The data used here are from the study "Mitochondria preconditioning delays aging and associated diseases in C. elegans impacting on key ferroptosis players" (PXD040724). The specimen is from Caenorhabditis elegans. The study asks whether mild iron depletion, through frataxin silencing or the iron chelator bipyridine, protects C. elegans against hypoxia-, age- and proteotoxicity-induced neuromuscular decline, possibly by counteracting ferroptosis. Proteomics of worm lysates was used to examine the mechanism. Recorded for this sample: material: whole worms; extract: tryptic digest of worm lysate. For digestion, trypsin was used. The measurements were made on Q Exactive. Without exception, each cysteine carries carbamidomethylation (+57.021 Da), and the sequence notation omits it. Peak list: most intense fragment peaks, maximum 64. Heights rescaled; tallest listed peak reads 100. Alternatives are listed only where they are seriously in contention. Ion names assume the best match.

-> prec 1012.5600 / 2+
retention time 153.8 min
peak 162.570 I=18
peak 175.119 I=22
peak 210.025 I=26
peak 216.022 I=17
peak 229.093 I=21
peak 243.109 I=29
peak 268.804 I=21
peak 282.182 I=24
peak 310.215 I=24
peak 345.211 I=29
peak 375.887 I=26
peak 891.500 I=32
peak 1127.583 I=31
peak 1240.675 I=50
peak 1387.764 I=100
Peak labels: 175.119 -> y1 +R | 1127.583 -> y10 | 1240.675 -> y11 +I | 1387.764 -> y12 +F | 891.500 -> y16++ | 243.109 -> b2 +NQ | 282.182 -> int. PAI
Proposed peptide: NQPAILFIDEIDAIAPKR
Conf.: 0.90
Modifications: none
Formula: C92H150N24O27
Monoisotopic mass: 2023.1102 Da
Explained intensity: 61%
Source protein: Transitional endoplasmic reticulum ATPase homolog 1 (cdc-48.1, P54811)
Location: 302-319
Taxon: Caenorhabditis elegans
Measured neutral mass: 2023.105 Da
Residues the ladder does not order: N1-Q2, P3-L6, D9-K17